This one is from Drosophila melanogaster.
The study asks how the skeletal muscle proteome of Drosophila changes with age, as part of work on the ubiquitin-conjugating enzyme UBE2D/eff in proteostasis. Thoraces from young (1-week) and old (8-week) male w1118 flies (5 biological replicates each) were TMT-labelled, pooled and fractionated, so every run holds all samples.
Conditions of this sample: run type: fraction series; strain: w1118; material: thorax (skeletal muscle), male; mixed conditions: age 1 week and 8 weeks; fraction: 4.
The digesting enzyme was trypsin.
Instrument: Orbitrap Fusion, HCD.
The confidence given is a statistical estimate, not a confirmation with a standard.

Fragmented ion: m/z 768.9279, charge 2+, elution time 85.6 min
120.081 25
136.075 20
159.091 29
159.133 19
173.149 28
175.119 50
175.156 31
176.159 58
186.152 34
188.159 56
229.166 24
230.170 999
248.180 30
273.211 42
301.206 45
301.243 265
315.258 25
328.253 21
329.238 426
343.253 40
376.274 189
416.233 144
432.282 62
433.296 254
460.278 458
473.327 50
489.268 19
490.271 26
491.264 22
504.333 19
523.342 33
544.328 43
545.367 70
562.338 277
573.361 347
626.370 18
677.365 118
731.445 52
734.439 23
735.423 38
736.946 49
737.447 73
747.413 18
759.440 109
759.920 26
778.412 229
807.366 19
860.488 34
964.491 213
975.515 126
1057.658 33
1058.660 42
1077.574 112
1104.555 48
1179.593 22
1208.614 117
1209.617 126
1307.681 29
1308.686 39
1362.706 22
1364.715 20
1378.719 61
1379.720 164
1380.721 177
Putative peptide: [+229.1629]-VMLWTDEGK[+229.1629] [99%]
Elemental formula: C64[13C]8H115N13[15N]2O19S
Precursor error: -0.7 ppm
Intensity explained: 73%
Precursor neutral mass: 1535.841 Da
Order not shown by the fragments: none
Annotation: W immonium 159.091, cleaved tag 230.170, a1 301.243, b1 329.238, y1 376.274, a2 432.282, y2 433.296, b2 460.278, y3-H2O 544.328, a3 545.367, y3 562.338, b3 573.361, y4 677.365, a4 731.445, b4 759.440, prec-H2O^2 759.920, y5 778.412, b5 860.488, y6 964.491, b6 975.515, y7 1077.574, b7 1104.555, y8 1208.614, y8 iso1 1209.617